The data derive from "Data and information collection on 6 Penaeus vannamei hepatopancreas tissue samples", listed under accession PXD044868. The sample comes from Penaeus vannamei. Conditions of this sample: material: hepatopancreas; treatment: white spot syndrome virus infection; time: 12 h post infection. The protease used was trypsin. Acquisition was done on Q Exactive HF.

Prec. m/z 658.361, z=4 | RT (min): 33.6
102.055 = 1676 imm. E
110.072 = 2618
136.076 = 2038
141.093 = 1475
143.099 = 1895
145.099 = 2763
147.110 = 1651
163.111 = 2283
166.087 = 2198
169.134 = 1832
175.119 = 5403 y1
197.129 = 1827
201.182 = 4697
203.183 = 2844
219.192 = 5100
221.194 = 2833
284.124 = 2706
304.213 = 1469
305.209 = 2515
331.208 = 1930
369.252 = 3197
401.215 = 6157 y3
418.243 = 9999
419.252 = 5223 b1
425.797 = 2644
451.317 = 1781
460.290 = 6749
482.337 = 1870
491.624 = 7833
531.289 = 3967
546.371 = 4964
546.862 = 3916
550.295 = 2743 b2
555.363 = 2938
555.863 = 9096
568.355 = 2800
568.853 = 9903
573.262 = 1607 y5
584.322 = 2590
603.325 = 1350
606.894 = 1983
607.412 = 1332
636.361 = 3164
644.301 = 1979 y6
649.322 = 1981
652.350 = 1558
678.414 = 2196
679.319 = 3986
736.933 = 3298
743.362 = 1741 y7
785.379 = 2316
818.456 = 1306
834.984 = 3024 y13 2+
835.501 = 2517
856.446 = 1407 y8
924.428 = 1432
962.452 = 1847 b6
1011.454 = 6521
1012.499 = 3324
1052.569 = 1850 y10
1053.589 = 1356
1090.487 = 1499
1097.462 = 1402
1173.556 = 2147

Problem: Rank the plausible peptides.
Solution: [iTRAQ8plex]-NMEPADPSK[iTRAQ8plex]PVLVAGDPER
Est. probability: 0.99
Could also be: none

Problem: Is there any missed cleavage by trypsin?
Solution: None.

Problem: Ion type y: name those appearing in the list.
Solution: y1, y3, y5, y6, y7, y8, y10 and y13.